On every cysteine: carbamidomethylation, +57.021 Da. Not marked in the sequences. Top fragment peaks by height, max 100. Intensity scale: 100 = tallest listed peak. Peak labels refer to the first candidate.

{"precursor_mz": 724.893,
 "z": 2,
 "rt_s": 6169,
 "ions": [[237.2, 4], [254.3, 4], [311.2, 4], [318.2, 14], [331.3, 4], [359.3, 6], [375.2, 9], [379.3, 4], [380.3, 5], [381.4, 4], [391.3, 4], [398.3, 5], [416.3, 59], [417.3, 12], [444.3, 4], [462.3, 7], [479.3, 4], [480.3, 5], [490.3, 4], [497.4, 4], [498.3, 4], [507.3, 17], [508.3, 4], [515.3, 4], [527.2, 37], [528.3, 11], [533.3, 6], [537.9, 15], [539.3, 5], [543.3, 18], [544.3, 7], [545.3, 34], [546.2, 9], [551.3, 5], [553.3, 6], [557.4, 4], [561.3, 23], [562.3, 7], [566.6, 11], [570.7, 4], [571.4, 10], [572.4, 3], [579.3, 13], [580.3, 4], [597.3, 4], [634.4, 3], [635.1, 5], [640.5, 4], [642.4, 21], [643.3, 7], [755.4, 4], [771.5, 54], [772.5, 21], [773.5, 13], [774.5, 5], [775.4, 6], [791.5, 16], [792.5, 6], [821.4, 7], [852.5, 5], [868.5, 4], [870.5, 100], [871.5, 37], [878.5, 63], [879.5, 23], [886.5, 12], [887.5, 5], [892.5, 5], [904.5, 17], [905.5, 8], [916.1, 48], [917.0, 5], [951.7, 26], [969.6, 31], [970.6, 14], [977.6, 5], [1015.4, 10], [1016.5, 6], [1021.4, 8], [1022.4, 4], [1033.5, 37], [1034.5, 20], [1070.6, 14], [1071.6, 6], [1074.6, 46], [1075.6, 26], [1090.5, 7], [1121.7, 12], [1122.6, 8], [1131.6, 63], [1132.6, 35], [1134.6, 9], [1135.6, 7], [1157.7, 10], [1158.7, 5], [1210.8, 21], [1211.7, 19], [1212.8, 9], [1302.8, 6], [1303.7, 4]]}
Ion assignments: {"359.3": "y3", "379.3": "b4", "398.3": "y4-H2O", "416.3": "y4", "417.3": "y4 13C", "462.3": "b5-H2O", "480.3": "b5", "545.3": "y5", "546.2": "y5 13C", "551.3": "a6", "561.3": "b6-H2O", "579.3": "b6", "580.3": "b6 13C", "771.5": "y7", "772.5": "y7 13C", "791.5": "b8", "792.5": "b8 13C", "852.5": "y8-H2O", "870.5": "y8", "871.5": "y8 13C", "886.5": "b9-H2O", "887.5": "b9-H2O 13C", "904.5": "b9", "905.5": "b9 13C", "969.6": "y9", "970.6": "y9 13C", "1033.5": "b10", "1034.5": "b10 13C", "1070.6": "y10", "1071.6": "y10 13C", "1157.7": "y11", "1158.7": "y11 13C"}
Rank 1: AGYSTVVLIEGPDK 90%
PTMs: none; Monoisotopic mass: 1447.7559 Da; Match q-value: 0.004; Measured neutral mass: 1447.771 Da

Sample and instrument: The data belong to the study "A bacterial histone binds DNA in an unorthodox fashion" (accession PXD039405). Sample details: organism: Bdellovibrio bacteriovorus; material: cells; extract: sucrose gradient top fraction (soluble cytosolic proteins); method: LTQ Orbitrap Velos, CID, 120 min stepped gradient. Protease for the digest: trypsin. Note that fragmentation was by CID. Low-resolution MS/MS; allow 0.5 m/z on fragment masses.